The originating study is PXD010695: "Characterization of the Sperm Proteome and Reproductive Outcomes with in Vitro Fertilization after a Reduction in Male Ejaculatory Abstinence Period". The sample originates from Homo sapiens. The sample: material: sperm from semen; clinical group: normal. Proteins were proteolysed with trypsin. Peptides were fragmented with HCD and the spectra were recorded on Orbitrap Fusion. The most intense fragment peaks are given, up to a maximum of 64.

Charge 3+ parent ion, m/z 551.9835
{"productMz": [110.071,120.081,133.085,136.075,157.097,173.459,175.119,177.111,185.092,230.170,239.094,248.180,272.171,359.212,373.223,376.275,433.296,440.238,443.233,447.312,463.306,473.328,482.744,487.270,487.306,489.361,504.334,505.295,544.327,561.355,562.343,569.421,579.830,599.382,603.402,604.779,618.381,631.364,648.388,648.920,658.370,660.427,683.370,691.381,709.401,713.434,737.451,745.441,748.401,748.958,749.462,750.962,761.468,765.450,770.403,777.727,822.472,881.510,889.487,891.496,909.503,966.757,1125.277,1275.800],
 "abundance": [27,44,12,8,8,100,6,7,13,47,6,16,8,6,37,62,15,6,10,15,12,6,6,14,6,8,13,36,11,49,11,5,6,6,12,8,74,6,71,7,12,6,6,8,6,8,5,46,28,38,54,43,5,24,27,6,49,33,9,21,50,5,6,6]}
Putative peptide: (tmt)-FQLFGSPSGQK(tmt) - high, 99%
Modified residues: a TMT 6/10/11-plex tag on the N-terminus and a TMT 6/10/11-plex tag on K11 | Calculated mass: 1652.9292 Da | Mass error: -0.3 ppm | Intensity explained: 54% | Cleavages seen: 9 of 10 | Source protein: Lactotransferrin (LTF, P02788) | Protein positions: 305-315 | Taxon: Homo sapiens | Precursor neutral mass: 1652.929 Da | Stretches of unproven order: F1-Q2
Peak identities:
120.081,Imm-F
157.097,int. SP-CO
185.092,int. SP
230.170,cleaved tag
373.223,y5++
376.275,y1
487.306,y2-NH3
504.334,y2
505.295,b2
544.327,y3-NH3
561.355,y3
618.381,b3
631.364,y4-NH3
648.388,y4
737.451,a4
745.441,y5
765.450,b4
822.472,b5
881.510,a6
889.487,y7
891.496,b6-H2O
909.503,b6